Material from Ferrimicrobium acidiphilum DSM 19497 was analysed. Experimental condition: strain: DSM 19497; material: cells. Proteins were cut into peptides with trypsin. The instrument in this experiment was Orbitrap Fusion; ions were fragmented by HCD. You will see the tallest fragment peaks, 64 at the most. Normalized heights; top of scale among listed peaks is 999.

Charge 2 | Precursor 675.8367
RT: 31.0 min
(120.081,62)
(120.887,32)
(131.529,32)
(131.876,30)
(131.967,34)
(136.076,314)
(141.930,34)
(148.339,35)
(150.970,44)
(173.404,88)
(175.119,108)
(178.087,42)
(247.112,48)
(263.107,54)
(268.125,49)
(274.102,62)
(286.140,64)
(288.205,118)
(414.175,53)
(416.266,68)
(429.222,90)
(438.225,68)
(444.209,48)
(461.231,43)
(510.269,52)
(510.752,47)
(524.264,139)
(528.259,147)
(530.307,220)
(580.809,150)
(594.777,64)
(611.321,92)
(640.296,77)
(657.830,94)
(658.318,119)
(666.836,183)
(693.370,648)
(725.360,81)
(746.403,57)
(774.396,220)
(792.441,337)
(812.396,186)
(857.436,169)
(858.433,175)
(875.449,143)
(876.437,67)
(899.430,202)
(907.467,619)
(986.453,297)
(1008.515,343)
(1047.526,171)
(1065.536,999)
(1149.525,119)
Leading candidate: GDIGTDVYNQLR
Probability: 99%
Modified residues: none; Calculated monoisotopic mass: 1349.6575 Da; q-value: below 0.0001; Source protein: HTH-type transcriptional regulator McbR (mcbR2, A0A0D8FVQ8); Protein positions: 2-13; Organism: Ferrimicrobium acidiphilum; Observed mass: 1349.659 Da
What each peak is:
1065.536: y9
693.370: y5
907.467: y7
1008.515: y8
792.441: y6
136.076: imm Y
530.307: y4
666.836: prec-H2O++
1047.526: y9-H2O
580.809: y10-H2O++
524.264: y9-H2O++
288.205: y2
175.119: y1
640.296: b7-H2O
416.266: y3
286.140: b3
274.102: internal GTD
444.209: b5
Likely interfering peptide: HNLYFVTYSSSNTSTFR (3+), giving y4 510.269, b4 528.259, y5 611.321, y6 725.360, b6 774.396, y7 812.396, b7 875.449, y8 899.430, y9 986.453, y10 1149.525